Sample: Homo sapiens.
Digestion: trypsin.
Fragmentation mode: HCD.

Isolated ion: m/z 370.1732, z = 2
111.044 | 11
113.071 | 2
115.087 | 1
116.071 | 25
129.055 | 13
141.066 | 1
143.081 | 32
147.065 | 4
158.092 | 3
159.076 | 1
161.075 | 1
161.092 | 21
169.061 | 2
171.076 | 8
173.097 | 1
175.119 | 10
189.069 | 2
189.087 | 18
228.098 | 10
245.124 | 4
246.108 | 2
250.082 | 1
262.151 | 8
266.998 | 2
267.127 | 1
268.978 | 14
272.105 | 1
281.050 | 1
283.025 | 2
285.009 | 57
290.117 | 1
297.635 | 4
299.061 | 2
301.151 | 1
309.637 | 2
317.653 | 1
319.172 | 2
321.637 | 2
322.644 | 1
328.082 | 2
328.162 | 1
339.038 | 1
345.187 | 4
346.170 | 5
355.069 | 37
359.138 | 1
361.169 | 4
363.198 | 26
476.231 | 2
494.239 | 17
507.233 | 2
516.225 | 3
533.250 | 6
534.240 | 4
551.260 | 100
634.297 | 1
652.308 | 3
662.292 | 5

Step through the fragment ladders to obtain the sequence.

The uncharged mass of the precursor at m/z 370.1732 (2+) is 738.332 Da.

y series from the C-terminal end, starting value H2O + H+ (19.018):
y1 175.119: +156.101 = R
y2 262.151: +87.032 = S
y3 363.198: +101.047 = T
y4 494.239: +131.041 = M
y5 551.260: +57.021 = G
y6 652.308: +101.048 = T
Whole peptide (MH+) minus the last y ion: 87.03 = S

b-ion series, N-terminus onward, starting at 1.007 (a proton):
b2 189.087: +188.080 = maybe G + M, or S + T; order not shown
b3 246.108: +57.021 = G

It matches STGMTSR, which is 738.333 Da by calculation.

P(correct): 0.99
Assignments: 141.066 = internal TG-H2O | 158.092 = y1-NH3+ | 159.076 = internal TG | 161.075 = internal GM-CO | 161.092 = a2+ | 171.076 = b2-H2O+ | 175.119 = y1+ | 189.069 = internal GM | 189.087 = b2+ | 228.098 = b3-H2O+ | 245.124 = y2-NH3+ | 246.108 = b3+ | 262.151 = y2+ | 267.127 = y5-H2O++ | 272.105 = internal TGM-H2O | 290.117 = internal TGM | 317.653 = y6-H2O++ | 345.187 = y3-H2O+ | 346.170 = y3-NH3+ | 359.138 = b4-H2O+ | 361.169 = p-H2O++ | 363.198 = y3+ | 476.231 = y4-H2O+ | 494.239 = y4+ | 533.250 = y5-H2O+ | 551.260 = y5+ | 634.297 = y6-H2O+ | 652.308 = y6+